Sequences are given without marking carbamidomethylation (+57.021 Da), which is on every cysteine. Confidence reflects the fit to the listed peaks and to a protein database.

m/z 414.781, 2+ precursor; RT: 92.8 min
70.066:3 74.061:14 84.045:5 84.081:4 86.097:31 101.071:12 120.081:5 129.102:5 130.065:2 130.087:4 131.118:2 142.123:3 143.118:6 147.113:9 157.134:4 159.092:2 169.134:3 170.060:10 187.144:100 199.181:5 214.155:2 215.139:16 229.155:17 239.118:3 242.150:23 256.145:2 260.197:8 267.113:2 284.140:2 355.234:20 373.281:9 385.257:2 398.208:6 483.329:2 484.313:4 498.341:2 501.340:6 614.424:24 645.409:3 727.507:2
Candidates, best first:
- TLLQLLK 98%
Modifications: none
Chemical formula: C39H73N9O10
Bond coverage: 6 of 6
Observed mass: 827.547 Da
Stretches of unproven order: none
What each peak is: 74.061 = a1, 84.045 = imm(Q-NH3), 84.081 = imm(K-NH3), 86.097 = imm(L/I), 101.071 = imm(Q), 129.102 = y1-H2O, 130.087 = y1-NH3, 147.113 = y1, 187.144 = a2, 214.155 = internal LQ-CO, 215.139 = b2, 242.150 = internal LQ, 260.197 = y2, 355.234 = internal LLQ, 373.281 = y3, 483.329 = y4-H2O, 484.313 = y4-NH3, 501.340 = y4, 614.424 = y5, 727.507 = y6

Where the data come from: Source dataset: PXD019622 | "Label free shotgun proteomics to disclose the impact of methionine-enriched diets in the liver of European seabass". Sample organism: Dicentrarchus labrax. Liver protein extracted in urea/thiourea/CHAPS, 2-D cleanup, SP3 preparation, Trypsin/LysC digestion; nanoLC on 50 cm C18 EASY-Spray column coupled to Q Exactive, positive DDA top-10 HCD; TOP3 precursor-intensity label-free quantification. Experimental condition: material: liver; time: 85 days of feeding. The peptides result from digestion with trypsin. Spectra from Q Exactive.